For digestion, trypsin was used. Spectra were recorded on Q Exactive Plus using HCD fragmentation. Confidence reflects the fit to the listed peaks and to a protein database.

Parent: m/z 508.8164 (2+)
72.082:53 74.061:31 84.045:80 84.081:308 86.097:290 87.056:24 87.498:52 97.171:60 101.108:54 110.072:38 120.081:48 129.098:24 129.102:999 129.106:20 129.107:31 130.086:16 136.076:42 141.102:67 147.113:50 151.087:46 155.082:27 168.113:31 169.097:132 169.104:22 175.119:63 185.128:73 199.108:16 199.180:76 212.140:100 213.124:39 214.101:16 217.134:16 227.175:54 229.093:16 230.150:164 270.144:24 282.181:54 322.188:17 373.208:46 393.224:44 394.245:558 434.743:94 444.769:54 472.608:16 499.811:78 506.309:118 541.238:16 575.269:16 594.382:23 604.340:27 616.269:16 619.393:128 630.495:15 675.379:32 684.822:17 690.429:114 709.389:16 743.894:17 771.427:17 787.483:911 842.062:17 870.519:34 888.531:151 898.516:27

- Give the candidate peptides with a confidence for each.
  KTPAILAFR (high)

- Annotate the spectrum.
  - 175.119: y(1) +R
- 322.188: y(2) +F
- 393.224: y(3) +A
- 506.309: y(4) +L
- 619.393: y(5) +I
- 690.429: y(6) +A
- 787.483: y(7) +P
- 394.245: y(7)^2
- 888.531: y(8) +T
- 444.769: y(8)^2
- 230.150: b(2) +KT
- 870.519: y(8)-18
- 212.140: b(2)-18
- 213.124: b(2)-17
- 101.108: a(1)
- 499.811: parent-18^2
- 141.102: internal-PA-28
- 169.097: internal-PA
- 185.128: internal-AI
- 199.108: internal-TP
- 199.180: internal-IL-28
- 227.175: internal-IL
- 270.144: internal-TPA
- 282.181: internal-PAI
- 74.061: T immonium
- 84.081: K-17 immonium
- 86.097: L/I immonium
- 120.081: F immonium

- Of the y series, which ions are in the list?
  y1, y2, y3, y4, y5, y6, y7 and y8.

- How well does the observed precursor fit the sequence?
  The m/z should be 508.8162 in theory, so the error is +0.4 ppm.

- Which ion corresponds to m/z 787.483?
  The peak at m/z 787.483 comes from y(7), that is, the last 7 residues (PAILAFR), charge 1+.

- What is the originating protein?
  Hypoxia up-regulated protein 1 (Grp170, O46067), residues 54 to 62 (other genes whose proteins hold it: 1).